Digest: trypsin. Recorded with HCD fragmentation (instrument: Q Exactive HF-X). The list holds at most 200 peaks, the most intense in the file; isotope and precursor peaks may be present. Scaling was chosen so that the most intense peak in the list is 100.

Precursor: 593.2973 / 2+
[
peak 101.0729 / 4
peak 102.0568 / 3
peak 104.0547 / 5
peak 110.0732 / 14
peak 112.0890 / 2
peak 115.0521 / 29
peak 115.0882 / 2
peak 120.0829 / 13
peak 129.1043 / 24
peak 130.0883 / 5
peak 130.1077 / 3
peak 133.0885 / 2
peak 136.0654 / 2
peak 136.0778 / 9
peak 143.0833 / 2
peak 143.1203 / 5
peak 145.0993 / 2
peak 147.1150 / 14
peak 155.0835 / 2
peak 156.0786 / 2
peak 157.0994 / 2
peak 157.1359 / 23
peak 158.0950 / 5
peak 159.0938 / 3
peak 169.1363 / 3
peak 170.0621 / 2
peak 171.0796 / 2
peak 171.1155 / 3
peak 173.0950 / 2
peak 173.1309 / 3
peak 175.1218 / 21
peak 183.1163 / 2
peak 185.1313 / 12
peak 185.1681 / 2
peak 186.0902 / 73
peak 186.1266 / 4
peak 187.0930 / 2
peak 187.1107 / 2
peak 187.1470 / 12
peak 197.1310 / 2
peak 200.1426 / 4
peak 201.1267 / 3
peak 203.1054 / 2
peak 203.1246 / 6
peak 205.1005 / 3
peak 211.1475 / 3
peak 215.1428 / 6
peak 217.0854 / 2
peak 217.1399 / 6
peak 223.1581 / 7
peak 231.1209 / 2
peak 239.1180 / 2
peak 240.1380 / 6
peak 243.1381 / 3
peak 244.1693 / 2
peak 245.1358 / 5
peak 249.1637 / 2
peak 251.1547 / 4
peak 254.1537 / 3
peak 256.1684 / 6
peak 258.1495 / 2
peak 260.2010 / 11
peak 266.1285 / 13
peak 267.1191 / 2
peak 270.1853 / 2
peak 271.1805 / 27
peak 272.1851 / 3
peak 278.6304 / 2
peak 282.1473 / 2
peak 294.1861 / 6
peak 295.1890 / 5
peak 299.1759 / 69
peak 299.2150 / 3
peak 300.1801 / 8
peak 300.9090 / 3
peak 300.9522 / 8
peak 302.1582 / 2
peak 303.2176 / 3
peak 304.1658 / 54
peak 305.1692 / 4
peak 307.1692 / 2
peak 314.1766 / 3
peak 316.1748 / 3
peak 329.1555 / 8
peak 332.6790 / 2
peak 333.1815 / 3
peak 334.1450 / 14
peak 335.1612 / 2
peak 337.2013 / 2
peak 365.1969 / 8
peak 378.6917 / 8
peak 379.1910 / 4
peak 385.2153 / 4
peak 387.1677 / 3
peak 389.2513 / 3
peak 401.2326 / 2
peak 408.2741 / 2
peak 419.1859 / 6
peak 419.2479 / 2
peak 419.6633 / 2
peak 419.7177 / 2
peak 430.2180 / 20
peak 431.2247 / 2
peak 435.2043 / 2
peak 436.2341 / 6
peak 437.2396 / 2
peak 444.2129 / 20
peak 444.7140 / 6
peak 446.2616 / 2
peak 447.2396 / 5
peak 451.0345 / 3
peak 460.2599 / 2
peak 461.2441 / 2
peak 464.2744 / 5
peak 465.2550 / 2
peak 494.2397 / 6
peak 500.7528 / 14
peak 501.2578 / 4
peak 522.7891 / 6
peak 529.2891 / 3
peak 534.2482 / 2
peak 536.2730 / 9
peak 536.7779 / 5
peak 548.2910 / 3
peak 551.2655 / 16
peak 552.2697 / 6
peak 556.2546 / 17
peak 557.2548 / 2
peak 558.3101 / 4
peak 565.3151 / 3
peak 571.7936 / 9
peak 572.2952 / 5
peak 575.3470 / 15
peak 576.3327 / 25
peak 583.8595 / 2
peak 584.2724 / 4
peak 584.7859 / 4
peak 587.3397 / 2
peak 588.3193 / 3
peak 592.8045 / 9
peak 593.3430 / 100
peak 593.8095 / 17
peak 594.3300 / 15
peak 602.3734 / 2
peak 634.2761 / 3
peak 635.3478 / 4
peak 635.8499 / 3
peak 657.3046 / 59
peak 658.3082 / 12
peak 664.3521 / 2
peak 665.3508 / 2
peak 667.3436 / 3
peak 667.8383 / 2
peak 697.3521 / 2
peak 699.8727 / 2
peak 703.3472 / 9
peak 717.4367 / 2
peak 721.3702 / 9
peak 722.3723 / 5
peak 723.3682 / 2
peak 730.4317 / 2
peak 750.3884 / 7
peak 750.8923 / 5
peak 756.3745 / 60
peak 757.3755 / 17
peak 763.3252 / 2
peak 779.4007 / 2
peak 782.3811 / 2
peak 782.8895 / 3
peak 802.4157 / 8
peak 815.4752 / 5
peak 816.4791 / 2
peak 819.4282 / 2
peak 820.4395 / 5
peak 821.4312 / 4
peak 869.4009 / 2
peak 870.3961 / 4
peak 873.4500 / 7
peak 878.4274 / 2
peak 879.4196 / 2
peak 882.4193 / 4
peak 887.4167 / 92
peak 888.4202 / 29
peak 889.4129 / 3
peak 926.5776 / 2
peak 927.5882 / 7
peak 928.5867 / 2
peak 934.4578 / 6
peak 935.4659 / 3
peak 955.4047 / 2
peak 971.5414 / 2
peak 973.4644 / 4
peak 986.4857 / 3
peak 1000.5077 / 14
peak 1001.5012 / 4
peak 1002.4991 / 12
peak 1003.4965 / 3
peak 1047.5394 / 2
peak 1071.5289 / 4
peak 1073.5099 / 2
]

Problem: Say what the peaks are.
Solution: 175.1218 y1+ | 304.1658 y2+ | 556.2546 y4+ | 657.3046 y5+ | 329.1555 y5++ | 756.3745 y6+ | 378.6917 y6++ | 887.4167 y7+ | 444.2129 y7++ | 1000.5077 y8+ | 500.7528 y8++ | 1071.5289 y9+ | 536.2730 y9++ | 115.0521 b1+ | 186.0902 b2+ | 299.1759 b3+ | 430.2180 b4+ | 529.2891 b5+ | 882.4193 b8+ | 869.4009 y7-H2O+ | 870.3961 y7-NH3+ | 435.2043 y7-H2O++ | 158.0950 a2+ | 271.1805 a3+ | 584.7859 p-NH3++ | 157.1359 internal-AI-CO | 173.1309 internal-VT-CO | 183.1163 internal-VT-H2O | 185.1313 internal-AI | 201.1267 internal-VT | 203.1246 internal-MV-CO | 217.1399 internal-IM-CO | 231.1209 internal-MV | 239.1180 internal-TH | 245.1358 internal-IM | 316.1748 internal-AIM | 102.0568 Imm-E | 104.0547 Imm-M | 110.0732 Imm-H | 112.0890 Imm-R-NH3 | 187.0930 b2+ iso1 | 272.1851 a3+ iso1 | 300.1801 b3+ iso1 | 305.1692 y2+ iso1 | 379.1910 y6++ iso1 | 431.2247 b4+ iso1 | 444.7140 y7++ iso1 | 501.2578 y8++ iso1 | 536.7779 y9++ iso1 | 557.2548 y4+ iso1 | 658.3082 y5+ iso1 | 757.3755 y6+ iso1 | 888.4202 y7+ iso1

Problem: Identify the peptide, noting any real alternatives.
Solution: [Carbamyl]-AAIMVTHDER
Confidence: good, 90%

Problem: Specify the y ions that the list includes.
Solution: y1, y2, y4, y5, y6, y7, y8 and y9.

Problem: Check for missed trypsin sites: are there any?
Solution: There are none.